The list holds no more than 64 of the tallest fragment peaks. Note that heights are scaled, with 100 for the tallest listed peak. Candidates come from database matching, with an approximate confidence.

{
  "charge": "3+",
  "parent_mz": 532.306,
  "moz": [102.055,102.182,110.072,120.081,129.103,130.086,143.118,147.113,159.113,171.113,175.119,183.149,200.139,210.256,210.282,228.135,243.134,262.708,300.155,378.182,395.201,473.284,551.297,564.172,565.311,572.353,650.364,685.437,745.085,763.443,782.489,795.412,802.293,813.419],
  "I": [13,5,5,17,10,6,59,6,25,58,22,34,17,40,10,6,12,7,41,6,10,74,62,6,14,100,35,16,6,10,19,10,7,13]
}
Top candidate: SVQHLFTPIVGQLR, 0.90
Calculated monoisotopic mass: 1593.8991 Da; Matched intensity: 42%; Protein match: Isochorismate synthase MenF (menF, P23973); Protein's organism: Bacillus subtilis; Measured neutral mass: 1593.896 Da
Ions assigned:
Imm-H: 110.072
Imm-F: 120.081
a2+: 159.113
y1+: 175.119
internal VQ-CO: 200.139
internal VQ: 228.135
y4+: 473.284
b5+: 565.311
y5+: 572.353
y6+: 685.437
y7+: 782.489
b7-H2O+: 795.412

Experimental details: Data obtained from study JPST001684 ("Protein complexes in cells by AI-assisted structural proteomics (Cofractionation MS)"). In terms of species, the sample is from Bacillus subtilis subsp. subtilis str. 168. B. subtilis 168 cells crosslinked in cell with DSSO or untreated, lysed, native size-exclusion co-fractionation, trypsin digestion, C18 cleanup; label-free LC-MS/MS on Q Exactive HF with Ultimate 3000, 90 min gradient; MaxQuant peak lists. Conditions of this sample: strain: 168. Digestion was done with trypsin.